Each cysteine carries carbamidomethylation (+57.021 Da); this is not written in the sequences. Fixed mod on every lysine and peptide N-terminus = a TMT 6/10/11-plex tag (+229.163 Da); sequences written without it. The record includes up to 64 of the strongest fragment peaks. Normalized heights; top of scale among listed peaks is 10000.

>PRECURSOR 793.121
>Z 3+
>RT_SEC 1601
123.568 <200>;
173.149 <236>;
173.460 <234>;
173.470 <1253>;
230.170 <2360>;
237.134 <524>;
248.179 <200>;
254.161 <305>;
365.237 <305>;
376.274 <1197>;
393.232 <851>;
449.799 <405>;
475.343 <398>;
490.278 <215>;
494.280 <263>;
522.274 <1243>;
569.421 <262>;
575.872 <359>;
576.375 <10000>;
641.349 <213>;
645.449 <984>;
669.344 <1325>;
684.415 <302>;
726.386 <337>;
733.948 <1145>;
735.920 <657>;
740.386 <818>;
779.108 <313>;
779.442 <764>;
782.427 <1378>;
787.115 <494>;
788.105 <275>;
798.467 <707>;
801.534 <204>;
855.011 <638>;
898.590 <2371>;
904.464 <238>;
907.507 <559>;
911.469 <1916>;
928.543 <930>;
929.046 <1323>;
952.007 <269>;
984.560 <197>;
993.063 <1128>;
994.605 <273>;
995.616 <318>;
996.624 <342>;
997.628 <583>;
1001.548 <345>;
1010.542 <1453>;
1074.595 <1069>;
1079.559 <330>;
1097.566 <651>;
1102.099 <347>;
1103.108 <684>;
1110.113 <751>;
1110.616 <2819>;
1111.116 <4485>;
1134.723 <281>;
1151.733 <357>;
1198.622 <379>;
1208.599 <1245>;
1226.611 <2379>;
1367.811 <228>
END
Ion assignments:
* 376.274 = y1 +K
* 475.343 = y2 +V
* 645.449 = y4 +GL
* 801.534 = y6 +GV
* 898.590 = y7 +P
* 449.799 = y7++
* 1151.733 = y9 +PR
* 576.375 = y9++
* 1367.811 = y11 +SE
* 684.415 = y11++
* 733.948 = y12++ +V
* 798.467 = y13++ +E
* 855.011 = y14++ +I
* 928.543 = y15++ +F
* 993.063 = y16++ +E
* 393.232 = b1 +Y
* 522.274 = b2 +E
* 669.344 = b3 +F
* 782.427 = b4 +I
* 911.469 = b5 +E
* 1010.542 = b6 +V
* 1097.566 = b7 +S
* 1226.611 = b8 +E
* 740.386 = b10++ +PR
* 952.007 = b15++
* 1001.548 = b16++ +V
* 1134.723 = y9-NH3
* 984.560 = y16-NH3++
* 1079.559 = b7-H2O
* 1208.599 = b8-H2O
* 365.237 = a1
* 494.280 = a2
* 641.349 = a3
* 1198.622 = a8
* 787.115 = p-H2O+++
* 254.161 = int PR
* 230.170 = intact tag
* 929.046 = y15++ iso1
Best candidate: YEFIEVSEPRPGVGLVK, 0.99
Molecular formula: C105[13C]8H179N23[15N]2O30; Calculated monoisotopic mass: 2376.3459 Da; Taxon: Chaetomium thermophilum; Precursor neutral mass: 2376.341 Da; Peptide ends: one end was not made by the enzyme; Stretches of unproven order: P9-R10, G12-V13, G14-L15

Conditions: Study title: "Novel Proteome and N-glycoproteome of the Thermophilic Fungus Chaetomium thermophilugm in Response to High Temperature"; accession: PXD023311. Biological source: Thermochaetoides thermophila. Experimental condition: strain: CGMCC 3.17990; material: mycelium; medium: CCM medium; time: 3 days growth; temperature: 30, 50 and 55 °C mixed in one TMT set; fraction: 7. Digestion: trypsin. The measurements used Q Exactive Plus as the mass spectrometer and HCD for fragmentation.